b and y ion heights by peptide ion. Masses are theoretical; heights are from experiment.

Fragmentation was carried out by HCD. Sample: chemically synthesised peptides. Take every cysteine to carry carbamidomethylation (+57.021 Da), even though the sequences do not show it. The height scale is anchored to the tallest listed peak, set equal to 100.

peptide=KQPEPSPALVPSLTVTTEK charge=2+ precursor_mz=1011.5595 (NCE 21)
1765.958[19] = y17
1539.863[29] = y15
1355.778[13] = y13
1074.604[8] = y10
1047.583[31] = b10
975.536[36] = y9
948.515[22] = b9
947.512[33] = y18++
938.507[16] = b18++
883.483[100] = y17++
791.451[10] = y7
770.435[12] = y15++
667.341[8] = b6
483.256[28] = b4
478.251[10] = y4
276.155[4] = y2
257.161[11] = b2

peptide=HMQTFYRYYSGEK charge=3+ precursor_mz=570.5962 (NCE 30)
1212.568[5] = y9
786.861[100] = y12++
782.338[50] = b12++
746.336[6] = y6
721.341[60] = y11++
717.817[27] = b11++
689.306[5] = b10++
657.312[14] = y10++
645.790[16] = b9++
645.281[4] = b5
583.272[5] = y5
498.213[3] = b4
482.727[12] = b7++
420.209[12] = y4
397.165[5] = b3
333.177[4] = y3
269.107[64] = b2
147.113[57] = y1

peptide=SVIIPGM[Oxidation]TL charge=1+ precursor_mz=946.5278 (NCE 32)
714.385[1] = b7
647.343[10] = y6
534.259[100] = y5
510.329[1] = b5
437.206[2] = y4
413.276[2] = b4
380.185[4] = y3
300.192[32] = b3
233.150[2] = y2
187.108[13] = b2

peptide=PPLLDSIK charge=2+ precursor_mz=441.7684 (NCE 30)
785.477[100] = y7
736.424[7] = b7
688.424[23] = y6
623.340[20] = b6
575.340[22] = y5
536.308[18] = b5
462.256[8] = y4
421.281[5] = b4
393.242[91] = y7++
347.229[21] = y3
308.197[6] = b3
260.197[5] = y2
195.113[4] = b2
147.113[35] = y1

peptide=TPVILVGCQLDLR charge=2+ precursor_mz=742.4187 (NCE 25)
1382.782[1] = y12
1309.718[2] = b12
1285.730[9] = y11
1196.634[7] = b11
1186.661[31] = y10
1081.607[3] = b10
1073.577[63] = y9
968.523[2] = b9
960.493[68] = y8
861.425[100] = y7
840.465[2] = b8
804.403[16] = y6
691.895[12] = y12++
680.434[6] = b7
644.373[4] = y5
643.368[4] = y11++
623.413[29] = b6
593.834[3] = y10++
537.292[4] = y9++
524.344[40] = b5
516.314[3] = y4
480.750[1] = y8++
411.260[40] = b4
403.230[6] = y3
298.176[36] = b3
288.203[20] = y2
199.108[9] = b2
175.119[4] = y1

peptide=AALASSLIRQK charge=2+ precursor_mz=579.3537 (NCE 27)
1015.626[16] = y9
1011.595[8] = b10
902.542[72] = y8
883.536[10] = b9
831.505[100] = y7
744.473[40] = y6
727.435[5] = b8
657.441[20] = y5
614.351[5] = b7
544.357[38] = y4
543.835[21] = y10++
508.317[93] = y9++
501.267[3] = b6
451.775[40] = y8++
431.272[23] = y3
416.256[15] = y7++
414.235[8] = b5
327.203[23] = b4
275.171[5] = y2
256.166[69] = b3
147.113[8] = y1
143.081[13] = b2

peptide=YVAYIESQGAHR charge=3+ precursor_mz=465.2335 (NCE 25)
1060.517[1] = y9
897.454[11] = y8
784.370[27] = y7
739.366[1] = b6
655.327[22] = y6
615.815[12] = y11++
610.324[1] = b5
568.295[7] = y5
566.281[100] = y10++
530.762[22] = y9++
497.239[2] = b4
449.230[27] = y8++
440.236[17] = y4
392.688[6] = y7++
383.215[2] = y3
334.176[8] = b3
328.167[4] = y6++
312.178[5] = y2
284.651[1] = y5++
263.139[29] = b2
220.622[1] = y4++
192.111[1] = y3++
175.119[5] = y1
156.593[1] = y2++

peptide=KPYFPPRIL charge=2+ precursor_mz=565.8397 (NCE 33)
1002.577[97] = y8
905.524[68] = y7
742.461[65] = y6
595.393[100] = y5
536.287[14] = b4
501.792[12] = y8++
500.292[2] = b8++
498.340[9] = y4
443.750[2] = b7++
401.287[2] = y3
389.218[6] = b3
298.200[6] = y5++
245.186[3] = y2
226.155[16] = b2
132.102[6] = y1

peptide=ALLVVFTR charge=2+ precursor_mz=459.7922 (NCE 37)
847.540[1] = y7
734.456[75] = y6
621.372[86] = y5
522.303[100] = y4
423.235[30] = y3
397.281[2] = b4
298.213[20] = b3
276.167[9] = y2
261.655[1] = y4++
185.128[71] = b2
175.119[29] = y1

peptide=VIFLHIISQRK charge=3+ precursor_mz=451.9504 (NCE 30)
994.616[3] = y8
881.532[17] = y7
744.473[42] = y6
631.389[54] = y5
627.888[41] = y10++
610.371[2] = b5
571.346[100] = y9++
518.305[24] = y4
497.811[22] = y8++
441.269[78] = y7++
431.272[4] = y3
372.740[1] = y6++
360.228[1] = b3
213.160[16] = b2
147.113[3] = y1

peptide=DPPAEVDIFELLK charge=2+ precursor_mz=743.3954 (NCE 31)
1273.704[100] = y11
1176.651[32] = y10
1105.614[29] = y9
976.571[23] = y8
877.503[27] = y7
762.476[8] = y6
685.882[45] = y12++
649.392[9] = y5
637.356[47] = y11++
609.288[10] = b6
510.219[15] = b5
502.324[9] = y4
381.177[21] = b4
373.281[12] = y3
310.140[26] = b3
260.197[9] = y2
213.087[64] = b2
147.113[14] = y1

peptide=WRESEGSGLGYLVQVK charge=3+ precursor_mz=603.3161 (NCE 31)
1335.633[1] = b12
1222.549[6] = b11
1059.485[21] = b10
1002.464[11] = b9
976.583[5] = y9
919.561[5] = y8
889.380[97] = b8
832.358[9] = b7
831.418[1] = b15++
811.431[2] = y15++
806.477[100] = y7
749.456[28] = y6
745.326[10] = b6
717.854[1] = b13++
688.305[9] = b5
611.778[4] = b11++
586.392[59] = y5
559.262[5] = b4
532.311[1] = y10++
530.246[4] = b10++
501.736[2] = b9++
473.308[52] = y4
472.230[4] = b3
460.284[1] = y8++
445.194[8] = b8++
416.683[2] = b7++
403.742[1] = y7++
375.231[7] = y6++
374.240[22] = y3
344.656[1] = b5++
343.188[3] = b2
293.700[2] = y5++
246.181[14] = y2
147.113[13] = y1